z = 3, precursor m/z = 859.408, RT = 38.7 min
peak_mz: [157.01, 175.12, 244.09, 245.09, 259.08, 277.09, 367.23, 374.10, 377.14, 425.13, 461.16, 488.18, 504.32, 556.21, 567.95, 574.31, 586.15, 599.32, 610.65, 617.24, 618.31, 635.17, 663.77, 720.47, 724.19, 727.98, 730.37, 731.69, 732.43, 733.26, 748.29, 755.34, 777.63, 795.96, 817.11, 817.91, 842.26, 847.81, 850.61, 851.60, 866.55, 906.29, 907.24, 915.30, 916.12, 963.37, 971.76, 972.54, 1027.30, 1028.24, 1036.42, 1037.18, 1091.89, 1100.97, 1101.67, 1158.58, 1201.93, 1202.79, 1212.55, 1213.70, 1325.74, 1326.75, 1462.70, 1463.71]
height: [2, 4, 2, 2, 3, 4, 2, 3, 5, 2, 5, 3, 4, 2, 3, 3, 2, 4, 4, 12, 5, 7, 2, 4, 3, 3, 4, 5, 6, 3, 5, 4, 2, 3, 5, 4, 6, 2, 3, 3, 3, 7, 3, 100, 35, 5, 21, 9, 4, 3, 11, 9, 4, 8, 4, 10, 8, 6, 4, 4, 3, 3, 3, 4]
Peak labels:
* 504.32 = y4
* 755.34 = y6 +HN
* 1212.55 = y10
* 1325.74 = y11 +I
* 1462.70 = y12 +H
* 817.11 = y14 2+ +AV
* 866.55 = y15 2+ +V
* 915.30 = y16 2+ +P
* 971.76 = y17 2+ +I
* 1036.42 = y18 2+ +E
* 1100.97 = y19 2+ +E
* 1201.93 = y21 2+ +SD
* 175.12 = b2 +SS
* 377.14 = b4 +SD
* 635.17 = b6 +EE
* 748.29 = b7 +I
* 1101.67 = b20 2+
* 259.08 = y2-NH3
* 157.01 = b2-H2O
* 244.09 = b3-H2O
* 730.37 = b7-H2O
* 617.24 = b6-H2O or b12-H2O 2+
* 1213.70 = y10 13C
* 1326.75 = y11 13C
Top candidate: SSSDEEIPVAVHINDIDHNEVEK 99%
Modified residues: none
Chemical formula: C108H170N30O43
Intensity explained: 54%
Taxon: Ruminiclostridium cellulolyticum
Observed mass: 2575.202 Da
Residues whose order the peaks leave open: S3-D4, A10-V11, N14-D17, H18-N19, V21-K23

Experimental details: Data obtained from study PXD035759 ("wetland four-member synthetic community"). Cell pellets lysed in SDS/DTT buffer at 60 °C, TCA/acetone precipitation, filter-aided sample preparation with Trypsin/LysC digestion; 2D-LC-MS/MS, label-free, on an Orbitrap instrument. Conditions of this sample: organism: Ruminiclostridium cellulolyticum + Desulfovibrio vulgaris + Methanospirillum hungatei + Methanosaeta concilii; strain: H10 + Hildenborough + JF-1 + GP6; material: cells (quad-culture cell pellet); medium: modified VM medium with 10 g/L cellulose. Peptides were produced with trypsin as the protease. Fragment spectra were generated by HCD and measured on LTQ Orbitrap Elite. Fragment masses are of low resolution, good to about 0.5 m/z.